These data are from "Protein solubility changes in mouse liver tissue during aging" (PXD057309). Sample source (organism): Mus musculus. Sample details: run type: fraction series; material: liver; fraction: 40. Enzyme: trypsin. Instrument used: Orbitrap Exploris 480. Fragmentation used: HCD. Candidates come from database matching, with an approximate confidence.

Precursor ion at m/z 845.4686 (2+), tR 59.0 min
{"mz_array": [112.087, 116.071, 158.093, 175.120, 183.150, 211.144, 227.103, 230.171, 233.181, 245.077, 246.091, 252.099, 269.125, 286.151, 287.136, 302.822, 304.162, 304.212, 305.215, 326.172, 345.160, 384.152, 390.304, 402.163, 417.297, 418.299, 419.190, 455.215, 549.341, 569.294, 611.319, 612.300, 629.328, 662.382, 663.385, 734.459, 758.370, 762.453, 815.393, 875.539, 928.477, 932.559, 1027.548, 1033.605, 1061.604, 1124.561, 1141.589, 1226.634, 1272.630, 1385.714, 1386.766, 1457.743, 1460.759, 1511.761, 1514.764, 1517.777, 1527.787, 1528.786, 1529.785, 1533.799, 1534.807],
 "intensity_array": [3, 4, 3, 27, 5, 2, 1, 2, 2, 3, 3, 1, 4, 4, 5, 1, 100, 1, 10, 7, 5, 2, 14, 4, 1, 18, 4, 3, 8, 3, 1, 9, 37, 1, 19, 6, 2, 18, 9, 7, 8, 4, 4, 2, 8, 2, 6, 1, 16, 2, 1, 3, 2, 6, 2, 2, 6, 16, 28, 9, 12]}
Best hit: (+304.21)-IMNVIGEPIDER - firm, 99%
Chemical formula: C67[13C]7H125N17[15N]2O23S; Calculated monoisotopic mass: 1688.9092 Da; Backbone bonds with an ion: 10 of 11; Source protein: ATP synthase F(1) complex catalytic subunit beta, mitochondrial (Atp5f1b, P56480); Neutral mass: 1688.923 Da; Stretches of unproven order: P8-I9
Peaks accounted for: R-17 immonium (112.087) | y1-17 (158.093) | y1 (175.120) | int PI-28 (183.150) | int PI (211.144) | int EP (227.103) | int DE (245.077) | int MN (246.091) | y2-18 (286.151) | y2-17 (287.136) | y2 (304.162) | tag ion (305.215) | int PID (326.172) | int MNV (345.160) | a1 (390.304) | y3-17 (402.163) | b1 (418.299) | y3 (419.190) | int EPID (455.215) | b2 (549.341) | y5-18 (611.319) | y5-17 (612.300) | y5 (629.328) | b3 (663.385) | a4 (734.459) | y6 (758.370) | b4 (762.453) | y7 (815.393) | b5 (875.539) | y8 (928.477) | b6 (932.559) | y9 (1027.548) | a7 (1033.605) | b7 (1061.604) | y10-17 (1124.561) | y10 (1141.589) | y11 (1272.630) | b10 (1386.766)